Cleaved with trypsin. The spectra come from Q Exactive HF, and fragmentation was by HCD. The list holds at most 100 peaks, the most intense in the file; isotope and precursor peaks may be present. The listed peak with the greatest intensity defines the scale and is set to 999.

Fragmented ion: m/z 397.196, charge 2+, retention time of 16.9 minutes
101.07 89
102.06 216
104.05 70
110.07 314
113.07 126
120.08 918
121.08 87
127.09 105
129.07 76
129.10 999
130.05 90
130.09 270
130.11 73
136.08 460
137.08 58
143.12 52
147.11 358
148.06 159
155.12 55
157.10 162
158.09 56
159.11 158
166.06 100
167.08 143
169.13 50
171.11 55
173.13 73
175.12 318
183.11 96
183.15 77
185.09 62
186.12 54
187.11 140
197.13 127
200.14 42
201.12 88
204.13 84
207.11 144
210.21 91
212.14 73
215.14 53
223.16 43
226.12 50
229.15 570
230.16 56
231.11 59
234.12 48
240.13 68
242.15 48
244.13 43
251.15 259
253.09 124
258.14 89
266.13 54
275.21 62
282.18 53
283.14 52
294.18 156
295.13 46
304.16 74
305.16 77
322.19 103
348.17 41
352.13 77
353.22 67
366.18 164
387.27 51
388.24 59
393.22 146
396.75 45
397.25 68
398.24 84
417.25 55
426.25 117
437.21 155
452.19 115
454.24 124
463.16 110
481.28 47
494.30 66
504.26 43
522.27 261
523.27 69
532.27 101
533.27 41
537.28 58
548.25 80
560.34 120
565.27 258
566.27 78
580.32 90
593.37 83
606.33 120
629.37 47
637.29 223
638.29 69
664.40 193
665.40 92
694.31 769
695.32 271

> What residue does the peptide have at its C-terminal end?
It is arginine (R).

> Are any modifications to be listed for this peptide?
No reportable modification.

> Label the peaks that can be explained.
m/z 129.10: a2+
m/z 120.08: imm F
m/z 694.31: y6+
m/z 175.12: y1+
m/z 695.32: y6+ isotope
m/z 522.27: y4+
m/z 637.29: y5+
m/z 102.06: imm E
m/z 157.10: b2+
m/z 393.22: y3+
m/z 322.19: y2+
m/z 121.08: imm F isotope
m/z 305.16: y2-NH3+
m/z 130.11: a2+ isotope
m/z 638.29: y5+ isotope
m/z 523.27: y4+ isotope
m/z 158.09: y1-NH3+
m/z 504.26: y4-H2O+
m/z 244.13: a3+

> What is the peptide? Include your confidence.
VGDEAFR (prob. 0.99)

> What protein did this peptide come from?
Glyoxalase domain-containing protein 4-like (LOC116293620, A0A6P8HPE6, Actinia tenebrosa), residues 253 to 259.

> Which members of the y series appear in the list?
y1, y2, y3, y4, y5 and y6.

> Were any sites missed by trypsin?
No.

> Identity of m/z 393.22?
That's y3+ at m/z 393.22, in other words the last 3 residues (AFR), charge 1+.